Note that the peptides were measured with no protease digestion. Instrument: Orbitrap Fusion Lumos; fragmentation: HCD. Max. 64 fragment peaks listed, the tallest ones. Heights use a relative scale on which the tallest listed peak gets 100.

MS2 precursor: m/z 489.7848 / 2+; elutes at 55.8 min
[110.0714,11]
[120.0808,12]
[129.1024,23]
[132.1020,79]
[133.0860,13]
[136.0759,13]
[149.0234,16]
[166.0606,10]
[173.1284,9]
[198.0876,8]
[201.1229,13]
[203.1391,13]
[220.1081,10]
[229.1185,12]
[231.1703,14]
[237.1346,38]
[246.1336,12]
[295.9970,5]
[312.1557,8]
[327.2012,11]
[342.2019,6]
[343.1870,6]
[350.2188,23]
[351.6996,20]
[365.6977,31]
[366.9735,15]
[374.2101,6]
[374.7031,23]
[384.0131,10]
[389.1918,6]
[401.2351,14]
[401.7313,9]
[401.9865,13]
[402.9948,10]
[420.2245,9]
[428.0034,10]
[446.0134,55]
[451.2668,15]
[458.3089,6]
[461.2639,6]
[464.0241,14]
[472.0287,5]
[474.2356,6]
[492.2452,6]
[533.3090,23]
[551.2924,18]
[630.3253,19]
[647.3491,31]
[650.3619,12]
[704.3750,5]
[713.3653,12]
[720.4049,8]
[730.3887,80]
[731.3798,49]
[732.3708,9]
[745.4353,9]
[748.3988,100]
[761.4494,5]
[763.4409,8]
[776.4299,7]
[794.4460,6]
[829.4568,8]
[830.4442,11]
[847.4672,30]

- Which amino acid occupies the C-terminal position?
  The residue is leucine or isoleucine (L/I).

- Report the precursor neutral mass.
  Taking the proton mass 1.00728 off the m/z and then multiplying by 2 gives 977.555 Da.

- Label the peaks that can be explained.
  m/z 132.10: y1 +I
m/z 231.17: y2 +V
m/z 420.22: b3 +KQY
m/z 533.31: b4 +L
m/z 647.35: b5 +N
m/z 748.40: b6 +T
m/z 374.70: b6²⁺
m/z 847.47: b7 +V
m/z 630.33: b5-NH3
m/z 730.39: b6-H2O
m/z 365.70: b6-H2O²⁺
m/z 829.46: b7-H2O
m/z 830.44: b7-NH3
m/z 720.40: a6
m/z 173.13: internal TV-CO
m/z 201.12: internal TV
m/z 492.25: internal YLNT
m/z 136.08: imm. Y

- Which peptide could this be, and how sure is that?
  KQYLNTVI
Estimated confidence: firm

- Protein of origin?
  Fasciculation and elongation protein zeta-1 (FEZ1, Q99689), residues 339 to 346.

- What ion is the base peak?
  The peak at m/z 748.3988 is assigned to b6, which represents the first 6 residues (KQYLNT), charge 1+.

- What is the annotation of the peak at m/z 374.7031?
  The peak at m/z 374.7031 is the ion b6²⁺, which here means the first 6 residues (KQYLNT), charge 2+.